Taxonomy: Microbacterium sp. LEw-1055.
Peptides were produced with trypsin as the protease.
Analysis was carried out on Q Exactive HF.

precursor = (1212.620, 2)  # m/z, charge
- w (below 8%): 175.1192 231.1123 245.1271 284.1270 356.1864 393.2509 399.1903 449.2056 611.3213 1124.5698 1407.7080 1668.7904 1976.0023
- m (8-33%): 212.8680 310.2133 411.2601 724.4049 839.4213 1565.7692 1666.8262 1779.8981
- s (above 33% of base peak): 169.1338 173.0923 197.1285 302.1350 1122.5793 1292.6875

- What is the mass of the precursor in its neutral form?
  Evaluating 2 × (m/z − 1.00728) gives 2423.225 Da.

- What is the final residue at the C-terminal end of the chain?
  R, that is, arginine.

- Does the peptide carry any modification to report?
  The answer is no.

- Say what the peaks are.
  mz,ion
175.1192,y1+
611.3213,y5+
724.4049,y6+
839.4213,y7+
1122.5793,y10+
1292.6875,y12+
1407.7080,y13+
1565.7692,y15+
1666.8262,y16+
1779.8981,y17+
1976.0023,y19+
173.0923,b2+
302.1350,b3+
449.2056,b4+
284.1270,b3-H2O+
169.1338,internal-PV-CO
197.1285,internal-PV
245.1271,internal-FP
310.2133,internal-PVL
399.1903,internal-PSVD
411.2601,internal-PVLT

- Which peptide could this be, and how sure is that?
  TAEFPVLTGTDGIPSVDISTFTR
Confidence: 99%

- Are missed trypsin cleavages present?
  None present.

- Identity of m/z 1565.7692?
  For m/z 1565.7692, the assignment is y15+: the last 15 residues (GTDGIPSVDISTFTR), charge 1+.